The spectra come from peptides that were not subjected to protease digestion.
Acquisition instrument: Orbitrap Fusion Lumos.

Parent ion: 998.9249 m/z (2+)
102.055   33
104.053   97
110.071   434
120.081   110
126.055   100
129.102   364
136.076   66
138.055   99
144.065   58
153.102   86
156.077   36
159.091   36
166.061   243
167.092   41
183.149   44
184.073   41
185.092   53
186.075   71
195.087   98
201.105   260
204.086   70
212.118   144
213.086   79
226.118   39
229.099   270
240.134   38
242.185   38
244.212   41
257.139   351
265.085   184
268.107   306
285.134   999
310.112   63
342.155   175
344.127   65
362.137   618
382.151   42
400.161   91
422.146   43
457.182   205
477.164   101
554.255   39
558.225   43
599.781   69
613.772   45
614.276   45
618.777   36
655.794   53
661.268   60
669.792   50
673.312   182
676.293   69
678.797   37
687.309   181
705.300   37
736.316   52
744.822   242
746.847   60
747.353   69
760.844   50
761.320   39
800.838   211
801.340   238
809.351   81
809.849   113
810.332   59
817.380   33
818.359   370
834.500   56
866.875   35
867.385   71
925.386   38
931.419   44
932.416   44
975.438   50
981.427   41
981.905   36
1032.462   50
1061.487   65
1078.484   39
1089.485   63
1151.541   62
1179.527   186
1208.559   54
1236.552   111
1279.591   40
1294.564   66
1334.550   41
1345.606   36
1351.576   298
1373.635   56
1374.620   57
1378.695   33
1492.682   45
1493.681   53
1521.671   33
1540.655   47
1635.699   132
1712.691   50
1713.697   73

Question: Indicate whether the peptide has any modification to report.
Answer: No, there is none to report.

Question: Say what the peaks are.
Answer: Imm-M = 104.053 | Imm-H = 110.071 | Imm-F = 120.081 | internal HG-28 = 167.092 | internal DP-28 = 185.092 | internal HG = 195.087 | internal PM-28 = 201.105 | internal DP = 213.086 | internal PM = 229.099 | a2 = 257.139 | y2 = 265.085 | b2 = 285.134 | internal HGD = 310.112 | b3 = 342.155 | y3-18 = 344.127 | y3 = 362.137 | internal HFD = 400.161 | b4 = 457.182 | y4 = 477.164 | b5 = 558.225 | b11^2 = 618.777 | b12-17^2 = 678.797 | b12^2 = 687.309 | b6 = 705.300 | b13^2 = 760.844 | b7-18 = 801.340 | b14-18^2 = 809.351 | b14-17^2 = 809.849 | b14^2 = 818.359 | b15^2 = 866.875 | y16^2 = 925.386 | b8 = 975.438 | b9 = 1032.462 | a10 = 1151.541 | b10 = 1179.527 | a11 = 1208.559 | b11 = 1236.552 | y13 = 1540.655 | b14 = 1635.699 | y15 = 1712.691 | y15 iso1 = 1713.697

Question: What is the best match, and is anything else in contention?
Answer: FHGDTFNRGFGHFDPMD
P(correct): 0.99

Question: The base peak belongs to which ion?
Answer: The ion b2 gives the peak at m/z 285.134; it corresponds to the first 2 residues (FH), charge 1+.

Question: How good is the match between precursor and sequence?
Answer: Expected m/z 998.9234; deviation +1.5 ppm.

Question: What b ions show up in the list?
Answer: b2, b3, b4, b5, b6, b8, b9, b10, b11, b12, b13, b14 and b15.

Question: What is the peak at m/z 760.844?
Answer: That peak, m/z 760.844, is b13^2: the first 13 residues (FHGDTFNRGFGHF), charge 2+.